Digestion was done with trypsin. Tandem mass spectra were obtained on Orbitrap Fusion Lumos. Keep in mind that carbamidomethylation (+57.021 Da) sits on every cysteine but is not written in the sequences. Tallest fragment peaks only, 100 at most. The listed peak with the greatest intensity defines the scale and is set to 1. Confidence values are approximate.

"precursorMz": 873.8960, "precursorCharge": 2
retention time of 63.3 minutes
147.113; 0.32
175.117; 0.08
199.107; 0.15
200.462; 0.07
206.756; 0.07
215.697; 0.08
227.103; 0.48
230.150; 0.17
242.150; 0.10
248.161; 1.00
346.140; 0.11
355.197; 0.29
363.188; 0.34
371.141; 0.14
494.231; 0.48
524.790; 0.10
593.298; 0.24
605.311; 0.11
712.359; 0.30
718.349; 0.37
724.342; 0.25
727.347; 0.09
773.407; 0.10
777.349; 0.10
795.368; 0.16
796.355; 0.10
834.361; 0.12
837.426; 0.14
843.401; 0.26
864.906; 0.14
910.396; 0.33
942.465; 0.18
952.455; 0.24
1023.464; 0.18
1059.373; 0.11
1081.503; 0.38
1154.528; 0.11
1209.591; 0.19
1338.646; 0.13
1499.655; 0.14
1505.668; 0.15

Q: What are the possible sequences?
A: (pyro)-QAEPEKEDIMVMDTK
Conf.: high, 99%

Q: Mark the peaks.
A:
y1+	147.113
internal-EP-CO	199.107
internal-EP	227.103
y2-H2O+	230.150
y2+	248.161
internal-PEK	355.197
y3+	363.188
y4+	494.231
y5+	593.298
y10++	605.311
internal-PEKEDI	712.359
y12++	718.349
y6+	724.342
b7-H2O+	777.349
b7+	795.368
y7+	837.426
parent-H2O++	864.906
b8+	910.396
y8+	952.455
b9+	1023.464
y9+	1081.503
b10+	1154.528
y10+	1209.591
y11+	1338.646
b13+	1499.655

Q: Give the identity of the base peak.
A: Ion: y2+. m/z: 248.161. Corresponds to the last 2 residues (TK), charge 1+.

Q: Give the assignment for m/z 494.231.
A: Assignment for m/z 494.231: y4+, i.e. the last 4 residues (MDTK), charge 1+.

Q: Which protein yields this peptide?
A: Inositol 1,4,5-trisphosphate-gated calcium channel ITPR1 (ITPR1, Q14643), residues 967 to 981.

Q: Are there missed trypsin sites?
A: Total missed: 1 (after K6).